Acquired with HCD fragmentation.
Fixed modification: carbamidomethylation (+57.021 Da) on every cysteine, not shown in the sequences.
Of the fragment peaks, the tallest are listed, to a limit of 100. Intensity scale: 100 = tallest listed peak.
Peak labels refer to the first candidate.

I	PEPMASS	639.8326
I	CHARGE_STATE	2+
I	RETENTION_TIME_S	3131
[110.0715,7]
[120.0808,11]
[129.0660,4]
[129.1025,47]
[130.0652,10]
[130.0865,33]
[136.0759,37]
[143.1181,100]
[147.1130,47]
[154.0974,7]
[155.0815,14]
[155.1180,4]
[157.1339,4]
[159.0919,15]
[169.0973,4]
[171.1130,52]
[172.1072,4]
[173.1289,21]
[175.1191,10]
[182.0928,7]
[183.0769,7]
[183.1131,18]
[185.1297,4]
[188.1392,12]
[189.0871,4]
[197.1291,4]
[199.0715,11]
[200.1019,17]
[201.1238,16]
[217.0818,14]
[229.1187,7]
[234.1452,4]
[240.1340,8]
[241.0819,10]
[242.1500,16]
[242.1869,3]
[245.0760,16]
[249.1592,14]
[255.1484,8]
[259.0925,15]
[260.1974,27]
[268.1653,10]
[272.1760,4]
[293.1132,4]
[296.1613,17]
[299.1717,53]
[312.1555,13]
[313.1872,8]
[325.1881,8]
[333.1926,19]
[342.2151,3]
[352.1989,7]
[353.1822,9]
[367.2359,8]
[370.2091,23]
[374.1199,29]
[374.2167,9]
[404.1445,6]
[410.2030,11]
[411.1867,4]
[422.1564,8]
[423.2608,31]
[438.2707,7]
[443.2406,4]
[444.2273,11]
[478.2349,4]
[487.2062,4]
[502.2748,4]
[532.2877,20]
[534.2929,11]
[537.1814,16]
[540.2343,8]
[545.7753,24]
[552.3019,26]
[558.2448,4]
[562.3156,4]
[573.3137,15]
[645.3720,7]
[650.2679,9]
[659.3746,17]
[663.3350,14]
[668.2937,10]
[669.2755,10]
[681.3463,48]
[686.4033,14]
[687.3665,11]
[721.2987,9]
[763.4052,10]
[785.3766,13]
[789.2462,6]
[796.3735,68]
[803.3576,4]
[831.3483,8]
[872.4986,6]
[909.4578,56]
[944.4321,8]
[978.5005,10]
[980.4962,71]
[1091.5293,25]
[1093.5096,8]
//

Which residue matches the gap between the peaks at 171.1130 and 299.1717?
For a gap of 128.0587, the match is glutamine (Q), with residue mass 128.0586.

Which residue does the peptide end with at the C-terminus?
Lysine [K].

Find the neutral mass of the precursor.
The expression (m/z − 1.00728) × 2 evaluates to 1277.651 Da.

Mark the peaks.
mz,ion
147.11,y(1)+ +K
260.20,y(2)+ +L
423.26,y(3)+ +Y
552.30,y(4)+ +E
681.35,y(5)+ +E
796.37,y(6)+ +D
909.46,y(7)+ +L
980.50,y(8)+ +A
171.11,b(2)+ +GL
299.17,b(3)+ +Q
370.21,b(4)+ +A
129.10,y(1)-H2O+
130.09,y(1)-NH3+
242.19,y(2)-H2O+
534.29,y(4)-H2O+
663.34,y(5)-H2O+
1091.53,y(9)-NH3+
545.78,y(9)-H2O++
352.20,b(4)-H2O+
353.18,b(4)-NH3+
143.12,a(2)+
342.22,a(4)+
157.13,int. AL-CO
172.11,int. QA-CO
185.13,int. AL
200.10,int. QA
201.12,int. LD-CO
217.08,int. DE-CO
229.12,int. LD
241.08,int. EE-H2O
242.15,int. LQ
245.08,int. DE
259.09,int. EE
293.11,int. EY
313.19,int. LQA
374.12,int. DEE
404.14,int. EEY-H2O
422.16,int. EEY
487.21,int. LDEE
537.18,int. DEEY
136.08,Y immonium

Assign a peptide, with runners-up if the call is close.
  GLQALDEEYLK, probability 0.99